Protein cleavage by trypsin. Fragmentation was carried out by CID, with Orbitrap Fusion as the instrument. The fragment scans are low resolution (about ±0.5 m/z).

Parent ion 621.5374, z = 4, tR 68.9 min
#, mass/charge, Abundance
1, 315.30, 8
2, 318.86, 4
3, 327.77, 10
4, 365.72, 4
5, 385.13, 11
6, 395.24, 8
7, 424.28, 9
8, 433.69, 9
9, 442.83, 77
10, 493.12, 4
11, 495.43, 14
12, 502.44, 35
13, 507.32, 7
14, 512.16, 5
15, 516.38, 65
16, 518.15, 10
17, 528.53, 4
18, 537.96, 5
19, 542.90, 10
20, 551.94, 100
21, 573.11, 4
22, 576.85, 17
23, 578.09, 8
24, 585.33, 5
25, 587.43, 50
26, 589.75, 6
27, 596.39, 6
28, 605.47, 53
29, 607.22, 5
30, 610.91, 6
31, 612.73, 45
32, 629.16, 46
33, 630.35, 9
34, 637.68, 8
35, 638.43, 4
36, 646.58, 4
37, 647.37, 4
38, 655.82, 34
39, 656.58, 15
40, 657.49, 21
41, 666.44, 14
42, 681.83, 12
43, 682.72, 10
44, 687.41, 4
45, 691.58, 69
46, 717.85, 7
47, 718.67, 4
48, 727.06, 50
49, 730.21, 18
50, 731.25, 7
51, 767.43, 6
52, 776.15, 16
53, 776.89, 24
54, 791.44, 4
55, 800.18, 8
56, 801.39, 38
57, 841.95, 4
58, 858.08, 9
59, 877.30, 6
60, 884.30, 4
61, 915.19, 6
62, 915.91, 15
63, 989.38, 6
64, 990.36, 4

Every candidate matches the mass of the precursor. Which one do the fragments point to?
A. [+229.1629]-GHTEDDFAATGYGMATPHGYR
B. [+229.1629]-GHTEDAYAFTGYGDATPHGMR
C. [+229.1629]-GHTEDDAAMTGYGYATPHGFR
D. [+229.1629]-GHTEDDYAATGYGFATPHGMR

Option: A; peptide: [+229.1629]-GHTEDDFAATGYGMATPHGYR. Ion matches (b and y): 31 for A, 13 for B, 11 for C and 13 for D.

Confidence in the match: 0.99
Fragment matches: 327.77 b(4)^2, 385.13 b(5)^2 or y(10)^3, 395.24 y(3), 424.28 b(2), 442.83 b(6)^2, 495.43 y(9)^2, 516.38 b(7)^2, 551.94 b(8)^2, 576.85 y(10)^2, 587.43 b(9)^2, 605.47 y(11)^2, 629.16 y(5), 630.35 y(5) iso1, 637.68 b(10)^2, 655.82 y(12)^2, 666.44 b(11)^2, 691.58 y(13)^2, 727.06 y(14)^2, 730.21 y(6), 731.25 y(6) iso1, 776.15 b(13)^2, 800.18 y(15)^2, 801.39 y(7), 841.95 b(14)^2, 858.08 y(16)^2, 877.30 b(15)^2, 884.30 b(6), 989.38 y(9), 990.36 y(9) iso1